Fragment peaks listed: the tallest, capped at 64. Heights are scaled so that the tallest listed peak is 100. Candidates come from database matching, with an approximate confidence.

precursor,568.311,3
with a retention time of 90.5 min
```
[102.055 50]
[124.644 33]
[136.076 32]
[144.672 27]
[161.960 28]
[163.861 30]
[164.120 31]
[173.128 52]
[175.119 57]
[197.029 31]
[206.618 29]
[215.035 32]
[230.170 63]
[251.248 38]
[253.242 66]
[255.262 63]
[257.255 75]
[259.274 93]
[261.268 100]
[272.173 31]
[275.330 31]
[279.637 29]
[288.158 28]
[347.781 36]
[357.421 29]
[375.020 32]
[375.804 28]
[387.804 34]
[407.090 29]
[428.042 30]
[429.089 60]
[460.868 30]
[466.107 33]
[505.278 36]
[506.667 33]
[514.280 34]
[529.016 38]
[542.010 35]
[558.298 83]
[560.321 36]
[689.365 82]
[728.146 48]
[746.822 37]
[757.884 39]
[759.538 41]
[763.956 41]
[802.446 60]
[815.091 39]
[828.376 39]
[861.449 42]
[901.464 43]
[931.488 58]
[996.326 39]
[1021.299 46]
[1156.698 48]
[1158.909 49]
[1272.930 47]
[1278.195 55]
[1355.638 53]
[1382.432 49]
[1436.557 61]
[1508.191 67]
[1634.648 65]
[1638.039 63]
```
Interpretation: DK[+229.1629]SELETIATNPR, almost certain, 99%
PTMs: a TMT 6/10/11-plex tag on K2
Elemental formula: C69[13C]4H124N19[15N]O26
Monoisotopic mass: 1701.9100 Da
Explained intensity: 19%
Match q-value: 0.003
Protein's organism: Mytilus galloprovincialis
Observed mass: 1701.911 Da
Fragment matches:
175.119  y1 +R
272.173  y2 +P
558.298  y5 +ATN
901.464  y8 +ETI
560.321  b3 +DK[+229.1629]S
689.365  b4 +E
802.446  b5 +L
931.488  b6 +E
102.055  immonium E
230.170  intact tag

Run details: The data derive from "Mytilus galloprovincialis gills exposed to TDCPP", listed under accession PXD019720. organism=Mytilus galloprovincialis. Enzymatic digestion was performed using trypsin. Source instrument: LTQ Orbitrap Elite.